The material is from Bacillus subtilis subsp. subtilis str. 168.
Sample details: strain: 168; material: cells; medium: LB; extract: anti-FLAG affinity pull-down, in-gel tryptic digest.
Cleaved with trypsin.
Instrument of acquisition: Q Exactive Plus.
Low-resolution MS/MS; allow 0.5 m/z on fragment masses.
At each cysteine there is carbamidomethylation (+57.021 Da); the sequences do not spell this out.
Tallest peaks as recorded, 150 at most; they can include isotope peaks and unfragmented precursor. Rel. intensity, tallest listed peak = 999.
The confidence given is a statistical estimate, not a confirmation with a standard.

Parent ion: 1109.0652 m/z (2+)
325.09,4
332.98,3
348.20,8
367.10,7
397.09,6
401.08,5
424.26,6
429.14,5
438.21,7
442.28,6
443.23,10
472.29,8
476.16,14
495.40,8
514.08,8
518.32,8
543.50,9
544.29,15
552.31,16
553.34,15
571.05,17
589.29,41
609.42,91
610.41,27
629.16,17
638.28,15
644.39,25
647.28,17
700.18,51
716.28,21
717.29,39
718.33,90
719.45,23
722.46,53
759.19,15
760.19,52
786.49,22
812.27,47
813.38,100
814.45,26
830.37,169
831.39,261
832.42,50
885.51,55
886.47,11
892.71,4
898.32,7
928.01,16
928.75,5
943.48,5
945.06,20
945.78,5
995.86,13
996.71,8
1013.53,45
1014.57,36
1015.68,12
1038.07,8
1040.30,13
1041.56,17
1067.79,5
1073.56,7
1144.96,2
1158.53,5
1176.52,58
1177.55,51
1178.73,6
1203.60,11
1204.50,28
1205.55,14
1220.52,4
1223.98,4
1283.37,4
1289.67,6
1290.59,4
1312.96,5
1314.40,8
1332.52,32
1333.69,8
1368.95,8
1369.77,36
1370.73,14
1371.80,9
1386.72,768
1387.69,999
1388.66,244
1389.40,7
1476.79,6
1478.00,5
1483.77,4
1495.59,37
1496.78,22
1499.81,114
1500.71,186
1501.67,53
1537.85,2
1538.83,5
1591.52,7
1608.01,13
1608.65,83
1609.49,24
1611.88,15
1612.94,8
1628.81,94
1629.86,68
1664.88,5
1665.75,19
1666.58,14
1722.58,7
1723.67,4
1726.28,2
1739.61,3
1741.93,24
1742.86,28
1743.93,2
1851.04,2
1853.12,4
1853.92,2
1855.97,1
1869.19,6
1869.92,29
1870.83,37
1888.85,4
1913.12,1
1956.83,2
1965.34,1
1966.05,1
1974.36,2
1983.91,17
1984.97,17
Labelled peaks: y12 (1387.69) | y12 M+1 (1388.66) | y13 (1500.71) | b8 (830.37) | b8-NH3 (813.38) | y14 (1628.81) | y6 (609.42) | b14 (1608.65) | y14 M+1 (1629.86) | y8 (885.51) | y13 M+1 (1501.67) | y7 (722.46) | b7-NH3 (700.18) | b8-H2O (812.27) | b6 (589.29) | b7 (717.29) | y16-H2O (1870.83) | b13 (1495.59) | y12-H2O (1369.77) | b12 (1332.52) | b17 (1869.92) | y15 M+1 (1742.86) | y6 M+1 (610.41) | b8-NH3 M+1 (814.45) | b14 M+1 (1609.49) | y15 (1741.93) | b13 M+1 (1496.78) | y16 2+ (945.06) | y12-H2O M+1 (1370.73) | y8 M+1 (886.47) | b12 M+1 (1333.69)
Call: AAADFLQIPLYQ(deam)YLGGFNSK, 0.70 / AAADFLQ(deam)IPLYQYLGGFNSK, 0.15 / something else, 0.15